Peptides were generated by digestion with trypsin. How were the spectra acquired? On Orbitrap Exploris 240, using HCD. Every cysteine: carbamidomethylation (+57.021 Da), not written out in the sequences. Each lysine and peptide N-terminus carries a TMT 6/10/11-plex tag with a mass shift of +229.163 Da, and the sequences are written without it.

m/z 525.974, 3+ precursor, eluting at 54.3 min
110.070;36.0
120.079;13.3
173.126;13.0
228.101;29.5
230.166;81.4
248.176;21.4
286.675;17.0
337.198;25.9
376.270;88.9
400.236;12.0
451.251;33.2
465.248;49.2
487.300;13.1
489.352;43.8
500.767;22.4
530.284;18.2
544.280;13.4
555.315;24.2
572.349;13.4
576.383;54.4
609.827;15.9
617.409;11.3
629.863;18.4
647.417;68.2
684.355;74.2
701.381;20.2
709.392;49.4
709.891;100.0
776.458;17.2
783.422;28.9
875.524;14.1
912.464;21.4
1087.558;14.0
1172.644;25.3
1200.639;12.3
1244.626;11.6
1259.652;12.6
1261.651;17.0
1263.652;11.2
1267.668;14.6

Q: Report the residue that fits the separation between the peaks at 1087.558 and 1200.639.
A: The spacing of 113.081 matches leucine or isoleucine (L/I), whose residue mass is 113.084.

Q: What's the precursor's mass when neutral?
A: 1574.900 Da, found by subtracting 1.00728 from the m/z and multiplying the difference by 3.

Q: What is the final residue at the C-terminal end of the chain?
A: Lysine (K)

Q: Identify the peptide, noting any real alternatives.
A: WREVEASLK (99%)

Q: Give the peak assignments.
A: 376.270 is y1, 230.166 is tag ion, 684.355 is b3-NH3, 647.417 is y4, 576.383 is y3, 465.248 is b5++, 489.352 is y2, 783.422 is b4-NH3, 1172.644 is a8, 555.315 is b2-NH3, 500.767 is b6++, 912.464 is b5-NH3, 701.381 is b3, 776.458 is y5, 286.675 is b2++, 875.524 is y6, 1087.558 is b7, 544.280 is b7++, 1200.639 is b8

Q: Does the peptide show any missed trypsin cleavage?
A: Cleavage was missed after R2, for a total of 1.

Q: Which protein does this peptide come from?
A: Golgb1 protein (Golgb1, B2RWW2), residues 1049 to 1057.

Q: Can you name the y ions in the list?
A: y1, y2, y3, y4, y5 and y6.